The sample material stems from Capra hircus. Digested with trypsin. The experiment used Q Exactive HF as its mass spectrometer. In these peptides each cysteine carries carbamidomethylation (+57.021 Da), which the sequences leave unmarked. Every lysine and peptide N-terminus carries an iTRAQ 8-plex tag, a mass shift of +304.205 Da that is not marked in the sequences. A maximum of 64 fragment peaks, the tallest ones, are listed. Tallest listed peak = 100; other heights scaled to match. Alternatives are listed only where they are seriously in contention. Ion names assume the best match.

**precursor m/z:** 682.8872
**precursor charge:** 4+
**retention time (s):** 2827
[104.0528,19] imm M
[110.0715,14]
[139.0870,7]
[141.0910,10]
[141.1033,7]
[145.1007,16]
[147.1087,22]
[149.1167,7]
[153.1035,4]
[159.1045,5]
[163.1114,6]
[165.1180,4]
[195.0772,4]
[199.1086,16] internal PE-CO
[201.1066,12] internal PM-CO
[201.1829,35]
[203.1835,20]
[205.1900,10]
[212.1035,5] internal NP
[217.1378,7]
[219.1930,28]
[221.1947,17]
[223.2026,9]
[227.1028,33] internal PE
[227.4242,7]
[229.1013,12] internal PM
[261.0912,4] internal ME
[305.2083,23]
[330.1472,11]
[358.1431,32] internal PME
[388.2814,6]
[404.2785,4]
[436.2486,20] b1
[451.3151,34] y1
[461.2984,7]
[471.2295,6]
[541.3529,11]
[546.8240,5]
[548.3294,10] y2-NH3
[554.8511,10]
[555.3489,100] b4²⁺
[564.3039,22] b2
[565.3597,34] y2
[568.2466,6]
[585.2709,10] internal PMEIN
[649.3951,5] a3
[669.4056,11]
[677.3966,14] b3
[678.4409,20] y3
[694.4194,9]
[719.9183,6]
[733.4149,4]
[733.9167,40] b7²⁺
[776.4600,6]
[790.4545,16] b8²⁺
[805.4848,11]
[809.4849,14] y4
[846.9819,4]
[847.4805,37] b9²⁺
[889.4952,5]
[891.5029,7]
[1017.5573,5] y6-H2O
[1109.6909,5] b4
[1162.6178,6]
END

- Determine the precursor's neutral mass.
  2727.520 Da, which is the difference m/z − 1.00728 multiplied by 4.

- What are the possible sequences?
  MQLKPMEINPEMLNK (99%)